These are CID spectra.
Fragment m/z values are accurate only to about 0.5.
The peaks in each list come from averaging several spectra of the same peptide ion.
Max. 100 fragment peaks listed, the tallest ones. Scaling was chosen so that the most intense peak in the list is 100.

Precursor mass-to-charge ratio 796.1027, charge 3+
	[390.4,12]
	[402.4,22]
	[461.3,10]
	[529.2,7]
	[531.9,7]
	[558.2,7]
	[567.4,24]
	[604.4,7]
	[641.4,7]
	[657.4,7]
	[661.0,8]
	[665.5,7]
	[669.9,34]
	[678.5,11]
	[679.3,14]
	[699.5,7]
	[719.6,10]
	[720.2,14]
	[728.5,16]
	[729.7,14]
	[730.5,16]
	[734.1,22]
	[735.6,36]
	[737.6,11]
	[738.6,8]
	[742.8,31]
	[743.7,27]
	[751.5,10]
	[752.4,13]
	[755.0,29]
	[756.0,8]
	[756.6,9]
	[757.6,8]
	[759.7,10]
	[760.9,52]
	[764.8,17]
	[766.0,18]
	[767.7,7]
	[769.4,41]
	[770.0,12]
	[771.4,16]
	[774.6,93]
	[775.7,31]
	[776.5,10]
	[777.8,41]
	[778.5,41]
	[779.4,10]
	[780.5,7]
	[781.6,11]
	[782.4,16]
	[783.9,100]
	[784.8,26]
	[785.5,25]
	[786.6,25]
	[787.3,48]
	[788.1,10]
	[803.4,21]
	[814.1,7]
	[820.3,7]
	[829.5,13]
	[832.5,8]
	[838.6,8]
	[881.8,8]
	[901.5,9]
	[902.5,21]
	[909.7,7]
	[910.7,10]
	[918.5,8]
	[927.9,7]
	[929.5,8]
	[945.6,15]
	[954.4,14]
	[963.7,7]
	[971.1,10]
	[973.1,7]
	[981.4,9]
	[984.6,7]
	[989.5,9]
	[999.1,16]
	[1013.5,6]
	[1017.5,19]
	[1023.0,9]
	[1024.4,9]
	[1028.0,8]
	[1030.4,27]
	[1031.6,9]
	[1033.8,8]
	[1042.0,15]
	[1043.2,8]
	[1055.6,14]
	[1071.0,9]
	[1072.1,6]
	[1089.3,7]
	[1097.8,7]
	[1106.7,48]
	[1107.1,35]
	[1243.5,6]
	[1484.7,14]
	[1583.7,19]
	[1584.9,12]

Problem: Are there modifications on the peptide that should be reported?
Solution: None to report.

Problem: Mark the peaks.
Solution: y4 at 390.4, y5 at 461.3, y9 at 803.4, y9^2 at 402.4, y10 at 902.5, y11 at 1030.4, y15^2 at 730.5, y16^2 at 766.0, y19^2 at 910.7, y21^2 at 1024.4, b5 at 567.4, b10 at 1055.6, b12 at 1243.5, b13^2 at 679.3, b14 at 1484.7, b14^2 at 742.8, b15 at 1583.7, b18^2 at 927.9, b19^2 at 963.7, b20^2 at 999.1, b22^2 at 1071.0, b23^2 at 1106.7, y11-NH3 at 1013.5, y14-H2O^2 at 657.4, b13-H2O^2 at 669.9, b14-H2O^2 at 734.1, y11+i at 1031.6

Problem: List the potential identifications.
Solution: IIINLSTTAQSTLQVPSSAASGAR
Assignment confidence: near certain, 99%

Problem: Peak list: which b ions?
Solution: b5, b10, b12, b13, b14, b15, b18, b19, b20, b22 and b23.

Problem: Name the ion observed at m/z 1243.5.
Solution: m/z 1243.5 is labelled b12, which refers to the first 12 residues (IIINLSTTAQST), charge 1+.

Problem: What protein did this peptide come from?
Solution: E3 ubiquitin-protein ligase pub1 (pub1, Q92462), residues 126 to 149.